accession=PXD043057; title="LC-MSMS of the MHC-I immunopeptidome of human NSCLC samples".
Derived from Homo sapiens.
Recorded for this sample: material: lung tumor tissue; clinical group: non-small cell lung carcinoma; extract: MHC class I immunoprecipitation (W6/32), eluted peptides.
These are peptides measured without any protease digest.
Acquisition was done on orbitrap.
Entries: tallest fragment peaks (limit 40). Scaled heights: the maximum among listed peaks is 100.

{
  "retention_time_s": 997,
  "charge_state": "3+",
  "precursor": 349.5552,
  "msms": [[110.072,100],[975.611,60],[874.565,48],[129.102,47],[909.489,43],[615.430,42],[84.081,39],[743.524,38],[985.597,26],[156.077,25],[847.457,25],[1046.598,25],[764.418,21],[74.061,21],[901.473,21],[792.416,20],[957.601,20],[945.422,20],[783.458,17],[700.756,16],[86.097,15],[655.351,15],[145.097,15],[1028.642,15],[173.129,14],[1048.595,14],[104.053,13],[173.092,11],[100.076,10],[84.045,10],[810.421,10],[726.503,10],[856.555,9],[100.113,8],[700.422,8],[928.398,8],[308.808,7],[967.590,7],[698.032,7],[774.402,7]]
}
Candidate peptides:
* ATMKALRKK - firm
Mods: none
Monoisotopic mass: 1045.6430 Da
Error: +0.7 ppm
Matched intensity: 43%
Source protein: Kynureninase (KYNU, Q16719)
Location: 352-360
Protein's organism: Homo sapiens
Precursor neutral mass: 1045.644 Da
Order taken from the database: A5-K8
Peak identities:
74.061  y1^2
84.081  immonium K-17
86.097  immonium L/I
104.053  immonium M
129.102  y1-18
145.097  a2
173.092  b2
615.430  y5
726.503  y6-17
743.524  y6
874.565  y7
957.601  y8-18
975.611  y8